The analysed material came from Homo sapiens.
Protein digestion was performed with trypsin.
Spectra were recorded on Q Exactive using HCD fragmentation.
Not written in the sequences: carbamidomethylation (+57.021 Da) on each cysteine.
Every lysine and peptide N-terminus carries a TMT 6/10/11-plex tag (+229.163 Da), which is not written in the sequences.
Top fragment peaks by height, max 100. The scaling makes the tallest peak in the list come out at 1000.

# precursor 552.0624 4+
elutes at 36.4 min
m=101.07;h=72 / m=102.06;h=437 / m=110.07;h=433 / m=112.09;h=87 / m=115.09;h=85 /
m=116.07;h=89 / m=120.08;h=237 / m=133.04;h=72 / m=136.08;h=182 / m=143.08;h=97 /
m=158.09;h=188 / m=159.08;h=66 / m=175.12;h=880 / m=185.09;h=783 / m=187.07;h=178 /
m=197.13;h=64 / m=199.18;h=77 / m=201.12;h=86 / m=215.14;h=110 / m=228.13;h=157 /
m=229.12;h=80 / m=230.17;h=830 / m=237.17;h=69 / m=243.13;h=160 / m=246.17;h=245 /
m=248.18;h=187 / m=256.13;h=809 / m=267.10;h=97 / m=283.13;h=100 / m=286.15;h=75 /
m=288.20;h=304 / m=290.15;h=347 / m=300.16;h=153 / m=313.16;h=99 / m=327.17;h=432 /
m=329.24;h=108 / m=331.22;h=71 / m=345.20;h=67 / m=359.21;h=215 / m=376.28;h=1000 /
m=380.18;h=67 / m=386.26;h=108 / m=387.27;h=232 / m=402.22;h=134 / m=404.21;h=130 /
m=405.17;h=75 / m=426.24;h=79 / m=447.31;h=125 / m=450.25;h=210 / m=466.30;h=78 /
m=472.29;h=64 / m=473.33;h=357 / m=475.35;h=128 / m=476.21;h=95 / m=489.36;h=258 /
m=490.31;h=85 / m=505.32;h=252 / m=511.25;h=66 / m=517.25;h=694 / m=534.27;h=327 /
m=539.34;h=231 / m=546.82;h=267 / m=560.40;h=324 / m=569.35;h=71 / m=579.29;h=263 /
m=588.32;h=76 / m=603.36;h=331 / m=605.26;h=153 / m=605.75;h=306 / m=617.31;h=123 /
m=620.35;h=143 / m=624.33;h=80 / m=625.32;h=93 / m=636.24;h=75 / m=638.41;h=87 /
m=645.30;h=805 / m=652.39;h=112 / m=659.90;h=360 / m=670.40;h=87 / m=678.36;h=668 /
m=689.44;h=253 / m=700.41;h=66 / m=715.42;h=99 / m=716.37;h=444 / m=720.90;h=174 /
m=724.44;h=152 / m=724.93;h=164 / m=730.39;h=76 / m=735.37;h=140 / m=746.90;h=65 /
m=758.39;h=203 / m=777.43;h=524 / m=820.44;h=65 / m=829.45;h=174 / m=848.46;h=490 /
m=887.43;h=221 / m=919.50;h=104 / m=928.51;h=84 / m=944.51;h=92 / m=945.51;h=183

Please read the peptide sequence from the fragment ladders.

Precursor: m/z 552.0624; charge: 4+; neutral mass: 2204.220 Da.

The y-ion series, read from the C-terminus, with a start of 19.018 (water plus a proton):
y1 376.28: +357.26 = K(+229.16)
y2 505.32: +129.04 = E
y3 620.35: +115.03 = D
y4 735.37: +115.02 = D
Remainder from the last y ion to MH+: 1469.86 = a stretch that the mass alone does not identify

From the N-terminus, the b series, with one proton (1.007) as its origin:
b2 402.22: +401.21 = perhaps D + G, after taking off the terminal +229.16 (order unknown)
b3 517.25: +115.03 = D
b4 645.30: +128.05 = Q
b5 758.39: +113.09 = L/I
b6 887.43: +129.04 = E

Across the two ladders, b 887.43 to the complement of y 735.37: 583.44 = a stretch that the mass alone does not identify

Together the steps give <401.21>DQLE<583.44>DDEK, with each open stretch written as its mass. L stands for leucine or isoleucine, which have the same mass.

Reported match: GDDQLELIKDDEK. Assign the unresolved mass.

[+229.1629]-GD accounts for the 401.21 gap (calc. 401.211).
LIK[+229.1629] accounts for the 583.44 gap (calc. 583.426).
Total: 2204.214 Da calculated, 2204.220 Da from the precursor.

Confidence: 0.99
Peaks accounted for:
376.28	y1
505.32	y2
620.35	y3
735.37	y4
546.82	y5^2
603.36	y6^2
659.90	y7^2
402.22	b2
517.25	b3
645.30	b4
758.39	b5
887.43	b6
715.42	y8-H2O^2
617.31	a4
730.39	a5
588.32	KDD internal
101.07	immonium Q
102.06	immonium E
230.17	whole tag